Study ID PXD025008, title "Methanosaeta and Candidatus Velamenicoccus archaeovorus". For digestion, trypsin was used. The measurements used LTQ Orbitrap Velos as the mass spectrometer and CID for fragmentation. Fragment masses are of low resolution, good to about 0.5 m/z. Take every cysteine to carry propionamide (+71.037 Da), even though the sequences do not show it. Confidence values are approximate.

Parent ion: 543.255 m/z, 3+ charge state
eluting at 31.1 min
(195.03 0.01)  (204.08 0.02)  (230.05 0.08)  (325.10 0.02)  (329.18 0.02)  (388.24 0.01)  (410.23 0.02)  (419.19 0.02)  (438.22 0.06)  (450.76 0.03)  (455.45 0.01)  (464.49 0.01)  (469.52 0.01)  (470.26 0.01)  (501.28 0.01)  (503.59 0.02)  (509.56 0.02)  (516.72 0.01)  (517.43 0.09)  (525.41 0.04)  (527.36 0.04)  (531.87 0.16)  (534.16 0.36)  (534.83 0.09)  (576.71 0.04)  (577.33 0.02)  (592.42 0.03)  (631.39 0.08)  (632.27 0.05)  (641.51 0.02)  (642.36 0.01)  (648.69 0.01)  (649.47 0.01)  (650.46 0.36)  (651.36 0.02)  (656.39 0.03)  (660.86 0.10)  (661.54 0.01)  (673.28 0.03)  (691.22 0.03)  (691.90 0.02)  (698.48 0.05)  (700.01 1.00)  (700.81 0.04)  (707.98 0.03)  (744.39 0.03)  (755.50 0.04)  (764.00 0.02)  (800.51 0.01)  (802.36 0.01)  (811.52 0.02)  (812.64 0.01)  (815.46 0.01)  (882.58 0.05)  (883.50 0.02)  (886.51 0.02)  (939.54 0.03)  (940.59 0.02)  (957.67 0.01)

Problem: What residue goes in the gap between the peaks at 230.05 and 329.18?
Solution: They sit 99.13 apart, and that matches valine (V) (residue mass 99.07).

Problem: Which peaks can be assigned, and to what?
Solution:
673.28  y5
939.54  y7
527.36  y8^2+
576.71  y9^2+
650.46  y10^2+
700.01  y11^2+
230.05  b2
329.18  b3
940.59  y7 M+1

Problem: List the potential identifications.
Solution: {"TQVFVNHEGDYYR": "99%"}